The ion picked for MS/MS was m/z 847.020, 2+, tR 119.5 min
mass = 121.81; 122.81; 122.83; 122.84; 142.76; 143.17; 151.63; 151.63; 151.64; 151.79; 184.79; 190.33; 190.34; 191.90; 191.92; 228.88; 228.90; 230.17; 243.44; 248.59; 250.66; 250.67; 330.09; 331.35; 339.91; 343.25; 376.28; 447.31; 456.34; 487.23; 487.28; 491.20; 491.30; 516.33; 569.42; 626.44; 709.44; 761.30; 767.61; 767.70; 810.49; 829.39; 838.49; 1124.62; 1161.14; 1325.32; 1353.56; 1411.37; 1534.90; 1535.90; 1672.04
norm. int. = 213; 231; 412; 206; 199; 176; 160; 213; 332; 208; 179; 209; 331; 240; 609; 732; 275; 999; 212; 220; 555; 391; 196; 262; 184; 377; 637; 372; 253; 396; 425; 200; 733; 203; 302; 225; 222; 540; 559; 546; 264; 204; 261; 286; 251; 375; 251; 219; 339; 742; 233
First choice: [TMT6plex]-LLLGEQTYVAK[TMT6plex] [near certain]
PTMs: a TMT 6/10/11-plex tag on the N-terminus and a TMT 6/10/11-plex tag on K11
Calculated monoisotopic mass: 1692.0228 Da
Peaks accounted for:
whole tag	230.17
b1	343.25
y1	376.28
y2	447.31
b2	456.34
b3	569.42
b4	626.44
y4	709.44
y5	810.49
y8	1124.62

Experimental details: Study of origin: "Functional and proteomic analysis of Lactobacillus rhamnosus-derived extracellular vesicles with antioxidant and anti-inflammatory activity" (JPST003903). The sample under study is from Lacticaseibacillus rhamnosus. Recorded for this sample: strain: BS-Pro-8 (KCTC 15876BP); material: bacterial vesicles (extracellular vesicles and cell-derived vesicles, pooled); method: TMT 6-plex, nano-LC C18, Orbitrap Exploris 480; tmt channels: extracellular vesicles and cell-derived vesicles. The protein sample was treated with trypsin for digestion. Fragmentation was carried out by HCD.